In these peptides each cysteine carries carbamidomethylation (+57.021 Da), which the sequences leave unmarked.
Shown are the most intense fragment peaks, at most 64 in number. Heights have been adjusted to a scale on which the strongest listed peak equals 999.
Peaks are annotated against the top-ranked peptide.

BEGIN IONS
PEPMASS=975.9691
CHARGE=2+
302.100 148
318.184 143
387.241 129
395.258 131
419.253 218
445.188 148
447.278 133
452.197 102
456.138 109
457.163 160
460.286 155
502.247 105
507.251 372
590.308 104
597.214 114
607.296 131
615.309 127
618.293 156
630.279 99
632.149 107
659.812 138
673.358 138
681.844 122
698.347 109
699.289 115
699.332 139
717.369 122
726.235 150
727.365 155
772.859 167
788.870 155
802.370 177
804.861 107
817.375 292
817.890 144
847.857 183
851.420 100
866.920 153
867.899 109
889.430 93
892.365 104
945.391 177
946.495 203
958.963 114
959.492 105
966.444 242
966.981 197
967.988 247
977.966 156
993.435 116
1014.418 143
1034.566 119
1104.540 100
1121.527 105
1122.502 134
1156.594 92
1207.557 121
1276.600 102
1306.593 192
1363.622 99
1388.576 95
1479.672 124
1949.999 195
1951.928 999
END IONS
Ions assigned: 507.251 -> y5, 1121.527 -> y10, 618.293 -> y11++ +N, 1306.593 -> y12 +A, 788.870 -> y15++ +VGN, 817.375 -> y16++ +G, 866.920 -> y17++ +V, 318.184 -> b3 +FAV, 966.981 -> precursor-H2O++
Best candidate: FAVGVGNANQDELETMAGK, about even, 60%

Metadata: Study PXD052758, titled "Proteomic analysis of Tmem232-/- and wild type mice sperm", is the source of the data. Sampled organism(s): Mus musculus. Sample details: material: sperm from caudal epididymis; time: 8 weeks old; multiplexed genotypes: Tmem232 knockout and wild type. Cleaved with trypsin. The mass spectrometer was timsTOF Pro. Fragments with a clear isotope pattern were recalculated as singly charged ions.